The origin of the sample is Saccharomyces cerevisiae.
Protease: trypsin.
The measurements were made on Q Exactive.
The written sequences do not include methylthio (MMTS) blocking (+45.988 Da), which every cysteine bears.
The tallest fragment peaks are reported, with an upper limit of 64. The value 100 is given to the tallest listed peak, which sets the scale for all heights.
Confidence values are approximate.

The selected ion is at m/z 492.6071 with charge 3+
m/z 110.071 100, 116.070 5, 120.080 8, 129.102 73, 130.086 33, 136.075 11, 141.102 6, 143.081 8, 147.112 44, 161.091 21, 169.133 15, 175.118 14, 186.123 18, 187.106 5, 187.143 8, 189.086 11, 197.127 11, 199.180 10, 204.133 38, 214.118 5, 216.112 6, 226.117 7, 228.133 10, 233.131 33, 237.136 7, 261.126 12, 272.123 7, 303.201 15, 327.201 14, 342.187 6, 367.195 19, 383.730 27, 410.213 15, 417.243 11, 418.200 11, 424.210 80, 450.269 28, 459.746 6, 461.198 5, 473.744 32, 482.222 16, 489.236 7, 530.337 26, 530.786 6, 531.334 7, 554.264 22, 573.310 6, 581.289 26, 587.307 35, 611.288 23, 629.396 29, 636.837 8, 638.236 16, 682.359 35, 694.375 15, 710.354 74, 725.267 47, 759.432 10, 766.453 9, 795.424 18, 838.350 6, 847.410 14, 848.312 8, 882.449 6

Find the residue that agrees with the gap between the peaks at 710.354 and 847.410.
With a residue mass of 137.059, histidine (H) matches the gap of 137.056.

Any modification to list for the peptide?
No, nothing to report.

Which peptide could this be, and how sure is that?
NARPDGVHVINVGK (prob. 99%)

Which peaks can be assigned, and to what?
{"y1": 147.112, "y2": 204.133, "y3": 303.201, "y4": 417.243, "y6": 629.396, "y7": 766.453, "y7++": 383.730, "b3": 342.187, "b5": 554.264, "b6": 611.288, "b7": 710.354, "b8": 847.410, "b8++": 424.210, "b9++": 473.744, "b11++": 587.307, "b12++": 636.837, "y1-H2O": 129.102, "y1-NH3": 130.086, "y2-H2O": 186.123, "y2-NH3": 187.106, "a7": 682.359, "int(NV)": 214.118, "int(IN)": 228.133, "int(DGV)": 272.123, "int(VIN)": 327.201, "immonium H": 110.071}

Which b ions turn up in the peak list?
b3, b5, b6, b7, b8, b9, b11 and b12.

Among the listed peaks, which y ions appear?
y1, y2, y3, y4, y6 and y7.

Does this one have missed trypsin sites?
No site was missed.

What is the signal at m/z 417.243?
Identity of m/z 417.243: y4 - the last 4 residues (NVGK), charge 1+.